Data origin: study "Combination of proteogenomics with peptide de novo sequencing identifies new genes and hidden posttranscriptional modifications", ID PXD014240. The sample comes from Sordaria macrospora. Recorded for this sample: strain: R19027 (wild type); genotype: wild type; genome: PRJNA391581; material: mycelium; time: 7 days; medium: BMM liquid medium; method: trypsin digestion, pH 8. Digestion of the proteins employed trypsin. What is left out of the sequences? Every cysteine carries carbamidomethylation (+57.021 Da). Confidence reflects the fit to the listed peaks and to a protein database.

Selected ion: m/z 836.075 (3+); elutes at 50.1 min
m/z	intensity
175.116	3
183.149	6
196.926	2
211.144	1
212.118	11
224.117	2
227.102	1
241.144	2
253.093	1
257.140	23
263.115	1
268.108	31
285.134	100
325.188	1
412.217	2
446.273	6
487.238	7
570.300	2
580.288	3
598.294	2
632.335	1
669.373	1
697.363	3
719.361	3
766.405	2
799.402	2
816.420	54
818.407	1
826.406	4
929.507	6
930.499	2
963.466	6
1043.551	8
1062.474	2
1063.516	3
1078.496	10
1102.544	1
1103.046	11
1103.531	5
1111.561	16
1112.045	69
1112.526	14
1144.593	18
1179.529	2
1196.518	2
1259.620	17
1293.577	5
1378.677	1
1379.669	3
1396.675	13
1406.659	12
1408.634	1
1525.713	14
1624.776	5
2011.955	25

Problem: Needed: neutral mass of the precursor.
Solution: Multiplying (m/z − 1.00728) by 3 gives a neutral mass of 2505.203 Da.

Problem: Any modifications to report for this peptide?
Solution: No, none to report.

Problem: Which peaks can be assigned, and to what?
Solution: 175.116: y_1 +R; 446.273: y_4 +SLA; 632.335: y_6 +GE; 719.361: y_7 +S; 816.420: y_8 +P; 929.507: y_9 +L; 1043.551: y_10 +N; 1144.593: y_11 +T; 1259.620: y_12 +D; 1396.675: y_13 +H; 1525.713: y_14 +E; 1624.776: y_15 +V; 2011.955: y_19; 1111.561: y_21²⁺ +PI; 285.134: b_2 +FH; 799.402: y_8-NH3; 1378.677: y_13-H2O; 1379.669: y_13-NH3; 1102.544: y_21-H2O²⁺; 1103.046: y_21-NH3²⁺; 963.466: b_9-H2O; 257.140: a_2; 183.149: internal PI-CO; 211.144: internal PI; 253.093: internal HD; 325.188: internal NLP; 412.217: internal NLPS; 598.294: internal PIGGSW

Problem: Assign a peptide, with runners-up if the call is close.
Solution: FHPIGGSWVEHDTNLPSGESLAR (confidence 0.99)